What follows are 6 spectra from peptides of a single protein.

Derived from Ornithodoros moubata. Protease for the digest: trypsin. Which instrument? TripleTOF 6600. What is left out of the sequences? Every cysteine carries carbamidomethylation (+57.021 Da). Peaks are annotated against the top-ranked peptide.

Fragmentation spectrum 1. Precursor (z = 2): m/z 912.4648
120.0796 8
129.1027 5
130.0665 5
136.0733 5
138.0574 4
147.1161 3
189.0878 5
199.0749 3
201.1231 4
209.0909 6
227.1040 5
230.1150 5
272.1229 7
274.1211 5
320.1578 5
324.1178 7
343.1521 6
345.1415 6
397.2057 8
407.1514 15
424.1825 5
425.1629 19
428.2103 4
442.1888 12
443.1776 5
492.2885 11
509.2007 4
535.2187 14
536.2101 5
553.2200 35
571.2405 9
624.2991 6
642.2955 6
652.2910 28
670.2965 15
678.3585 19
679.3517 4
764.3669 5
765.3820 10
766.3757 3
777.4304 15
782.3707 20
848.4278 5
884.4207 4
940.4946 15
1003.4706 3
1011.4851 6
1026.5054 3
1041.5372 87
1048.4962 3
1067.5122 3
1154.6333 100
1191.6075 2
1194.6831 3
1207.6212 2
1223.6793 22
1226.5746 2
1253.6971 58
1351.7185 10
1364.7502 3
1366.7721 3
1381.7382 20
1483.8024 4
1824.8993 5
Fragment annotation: y1-H2O = 129.1027, immonium Y = 136.0733, y1 = 147.1161, b2-H2O = 209.0909, b2 = 227.1040, int. TQ = 230.1150, b3-H2O = 324.1178, int. DTQ = 345.1415, b4-H2O = 425.1629, int. PDTQ = 442.1888, b4 = 443.1776, y4 = 492.2885, b5-H2O = 553.2200, b5 = 571.2405, b6-H2O = 652.2910, b6 = 670.2965, y5 = 678.3585, y5 13C = 679.3517, b7-H2O = 765.3820, b7-NH3 = 766.3757, y6 = 777.4304, b8 = 884.4207, y7 = 940.4946, y8 = 1041.5372, y9 = 1154.6333, y10 = 1253.6971, y11-NH3 = 1364.7502, y11 = 1381.7382
Match: EPDTQVITYVWTMLK (near certain, 99%)

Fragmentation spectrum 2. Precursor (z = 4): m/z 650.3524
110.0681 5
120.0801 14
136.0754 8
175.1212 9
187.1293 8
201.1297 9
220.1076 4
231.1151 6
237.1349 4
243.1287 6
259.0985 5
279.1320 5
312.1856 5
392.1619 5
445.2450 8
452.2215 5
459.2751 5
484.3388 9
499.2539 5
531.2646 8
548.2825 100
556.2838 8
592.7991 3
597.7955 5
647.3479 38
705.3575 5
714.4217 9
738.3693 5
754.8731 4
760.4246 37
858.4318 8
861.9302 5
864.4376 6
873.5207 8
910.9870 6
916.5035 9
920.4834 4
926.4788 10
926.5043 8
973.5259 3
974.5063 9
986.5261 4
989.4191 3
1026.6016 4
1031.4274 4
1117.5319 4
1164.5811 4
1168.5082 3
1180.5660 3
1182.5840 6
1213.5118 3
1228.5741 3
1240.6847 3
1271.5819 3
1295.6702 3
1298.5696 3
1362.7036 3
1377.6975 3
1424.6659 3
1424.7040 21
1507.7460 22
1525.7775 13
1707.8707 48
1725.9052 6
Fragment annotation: b2-H2O++ = 110.0681, immonium F = 120.0801, y1 = 175.1212, b2 = 237.1349, b4 = 445.2450, b8++ = 452.2215, y4-NH3 = 531.2646, y4 = 548.2825, b10++ = 556.2838, y5 = 647.3479, y6 = 760.4246, y7 = 873.5207, b17-H2O++ = 910.9870, b9 = 974.5063, b11-H2O = 1164.5811, b11 = 1182.5840, b12 = 1295.6702, b13 = 1424.7040, b14-H2O = 1507.7460, b14 = 1525.7775, b16-H2O = 1707.8707, b16 = 1725.9052
Match: VHAHVLMDAHAIETISILVPFER (near certain, 99%)

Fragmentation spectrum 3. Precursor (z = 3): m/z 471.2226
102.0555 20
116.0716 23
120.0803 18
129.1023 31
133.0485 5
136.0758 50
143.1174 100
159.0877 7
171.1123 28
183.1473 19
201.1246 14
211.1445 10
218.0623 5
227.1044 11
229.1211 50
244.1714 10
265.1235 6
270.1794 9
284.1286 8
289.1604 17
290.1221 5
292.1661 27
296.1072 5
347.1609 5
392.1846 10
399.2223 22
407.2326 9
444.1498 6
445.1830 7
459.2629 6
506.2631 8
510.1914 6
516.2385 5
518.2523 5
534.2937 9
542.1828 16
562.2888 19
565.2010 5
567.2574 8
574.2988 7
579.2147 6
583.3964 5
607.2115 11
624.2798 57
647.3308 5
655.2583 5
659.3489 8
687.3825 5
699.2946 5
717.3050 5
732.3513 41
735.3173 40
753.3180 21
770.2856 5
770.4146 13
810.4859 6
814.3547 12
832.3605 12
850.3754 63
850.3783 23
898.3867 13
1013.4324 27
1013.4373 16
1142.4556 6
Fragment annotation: immonium E = 102.0555, y1 = 116.0716, immonium Y = 136.0758, a2 = 143.1174, b2 = 171.1123, int. VE-CO = 201.1246, int. GC = 218.0623, int. PE = 227.1044, int. VE = 229.1211, y2 = 244.1714, b3 = 270.1794, y4++ = 284.1286, int. YK = 292.1661, int. VEY = 392.1846, b4 = 399.2223, y3 = 407.2326, int. PEGC = 444.1498, a5 = 534.2937, b5 = 562.2888, y4 = 567.2574, int. PEGCY = 607.2115, y5 = 624.2798, b6 = 659.3489, y6-H2O = 735.3173, y6 = 753.3180, y7-H2O = 832.3605, y7 = 850.3754, y8 = 1013.4373, y9 = 1142.4556
Match: GIVEYPEGCYKP (near certain, 99%)

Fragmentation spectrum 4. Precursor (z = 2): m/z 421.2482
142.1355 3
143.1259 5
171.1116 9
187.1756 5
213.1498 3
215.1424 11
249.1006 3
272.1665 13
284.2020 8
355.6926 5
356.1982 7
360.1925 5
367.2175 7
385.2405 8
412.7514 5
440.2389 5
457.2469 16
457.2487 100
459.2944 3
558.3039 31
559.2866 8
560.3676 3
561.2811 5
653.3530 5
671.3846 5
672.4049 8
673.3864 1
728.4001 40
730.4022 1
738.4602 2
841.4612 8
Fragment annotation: b2 = 171.1116, b3 = 284.2020, y7-H2O++ = 355.6926, y7-NH3++ = 356.1982, y3 = 360.1925, b4-H2O = 367.2175, b4 = 385.2405, y4-NH3 = 440.2389, y4 = 457.2487, y5 = 558.3039, y6-H2O = 653.3530, y6 = 671.3846, y7 = 728.4001
Match: IGLTPANR (near certain, 99%)

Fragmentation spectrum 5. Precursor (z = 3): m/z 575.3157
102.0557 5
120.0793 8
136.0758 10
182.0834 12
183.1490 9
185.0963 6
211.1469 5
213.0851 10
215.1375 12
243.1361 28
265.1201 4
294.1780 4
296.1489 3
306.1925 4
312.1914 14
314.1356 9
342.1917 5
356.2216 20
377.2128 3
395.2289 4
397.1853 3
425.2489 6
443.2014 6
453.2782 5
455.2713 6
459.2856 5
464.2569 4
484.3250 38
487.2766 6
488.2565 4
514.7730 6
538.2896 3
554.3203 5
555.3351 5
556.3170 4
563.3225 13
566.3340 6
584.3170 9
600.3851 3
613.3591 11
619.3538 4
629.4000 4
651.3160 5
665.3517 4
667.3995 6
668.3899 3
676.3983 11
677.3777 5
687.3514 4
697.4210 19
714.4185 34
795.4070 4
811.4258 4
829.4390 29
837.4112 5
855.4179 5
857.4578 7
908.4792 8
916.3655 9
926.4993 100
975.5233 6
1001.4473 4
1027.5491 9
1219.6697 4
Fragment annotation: immonium E = 102.0557, int. PI-CO = 183.1490, int. PD-CO = 185.0963, int. PI = 211.1469, int. PD = 213.0851, a2 = 215.1375, b2 = 243.1361, int. PIT = 312.1914, int. TPD = 314.1356, int. IMP = 342.1917, b3 = 356.2216, int. IMPI = 455.2713, y4 = 484.3250, a5 = 556.3170, b5 = 584.3170, y5 = 613.3591, y11++ = 619.3538, y6 = 714.4185, y7-H2O = 811.4258, y7 = 829.4390, y8-H2O = 908.4792, y8 = 926.4993, y9 = 1027.5491, y11-H2O = 1219.6697
Match: IEIMPITPDTEPIVR (near certain, 99%)

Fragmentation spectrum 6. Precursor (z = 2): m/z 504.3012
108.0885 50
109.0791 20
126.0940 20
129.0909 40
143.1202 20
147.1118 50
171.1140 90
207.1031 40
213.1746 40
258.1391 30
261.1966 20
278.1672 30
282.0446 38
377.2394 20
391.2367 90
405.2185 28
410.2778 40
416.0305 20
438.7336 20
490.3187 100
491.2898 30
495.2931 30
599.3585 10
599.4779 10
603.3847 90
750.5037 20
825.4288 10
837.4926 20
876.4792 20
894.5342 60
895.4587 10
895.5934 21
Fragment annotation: a2 = 143.1202, y1 = 147.1118, b2 = 171.1140, b3 = 258.1391, y3 = 391.2367, b4 = 405.2185, y4 = 490.3187, parent-H2O++ = 495.2931, b6-H2O = 599.3585, y5 = 603.3847, y7 = 837.4926, y8-H2O = 876.4792, y8 = 894.5342
Match: LGSFIVLMK (near certain, 99%)

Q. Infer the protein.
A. Vitellogenin-1 (A0A1Z5LIL2).

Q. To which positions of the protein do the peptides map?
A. LGSFIVLMK (161-169), EPDTQVITYVWTMLK (187-201), VHAHVLMDAHAIETISILVPFER (465-487), IGLTPANR (625-632), IEIMPITPDTEPIVR (1015-1029), GIVEYPEGCYKP (1234-1245).

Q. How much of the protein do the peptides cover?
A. They cover 7% of the protein, 82 of its 1245 residues.